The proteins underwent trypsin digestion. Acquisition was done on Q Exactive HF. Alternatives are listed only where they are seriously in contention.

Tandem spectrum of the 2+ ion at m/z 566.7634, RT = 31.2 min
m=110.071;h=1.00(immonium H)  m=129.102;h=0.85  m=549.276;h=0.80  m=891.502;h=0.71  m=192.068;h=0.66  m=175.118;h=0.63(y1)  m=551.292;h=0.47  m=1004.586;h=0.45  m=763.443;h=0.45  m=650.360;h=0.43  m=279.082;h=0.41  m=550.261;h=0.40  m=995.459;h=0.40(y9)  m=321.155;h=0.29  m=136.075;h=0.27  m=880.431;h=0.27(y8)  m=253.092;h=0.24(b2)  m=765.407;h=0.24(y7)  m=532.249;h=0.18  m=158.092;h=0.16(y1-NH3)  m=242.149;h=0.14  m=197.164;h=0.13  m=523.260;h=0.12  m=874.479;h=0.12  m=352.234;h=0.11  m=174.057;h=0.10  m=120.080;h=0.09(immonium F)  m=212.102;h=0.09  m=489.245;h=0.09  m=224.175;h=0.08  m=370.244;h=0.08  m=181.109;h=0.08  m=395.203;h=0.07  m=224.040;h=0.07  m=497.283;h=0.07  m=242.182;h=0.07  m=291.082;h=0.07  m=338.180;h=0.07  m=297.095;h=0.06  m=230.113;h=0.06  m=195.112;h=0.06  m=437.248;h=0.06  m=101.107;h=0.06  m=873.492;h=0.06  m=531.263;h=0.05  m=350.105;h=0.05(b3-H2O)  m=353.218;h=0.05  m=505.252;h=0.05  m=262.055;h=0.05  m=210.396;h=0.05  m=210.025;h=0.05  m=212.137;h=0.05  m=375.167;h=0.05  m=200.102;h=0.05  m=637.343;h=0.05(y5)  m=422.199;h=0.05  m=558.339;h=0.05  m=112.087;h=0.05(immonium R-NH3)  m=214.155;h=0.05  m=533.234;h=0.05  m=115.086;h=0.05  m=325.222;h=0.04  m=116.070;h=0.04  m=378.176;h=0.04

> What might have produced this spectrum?
HDDGAFMAIR
P(correct): 0.99
Probably co-isolated: KLQLVGVGYR, charge 2, m/z 566.85; its peaks: y2 338.180, b3 370.244, y3 395.203, y5 551.292, y6 650.360, y7 763.443, y8 891.502, y9 1004.586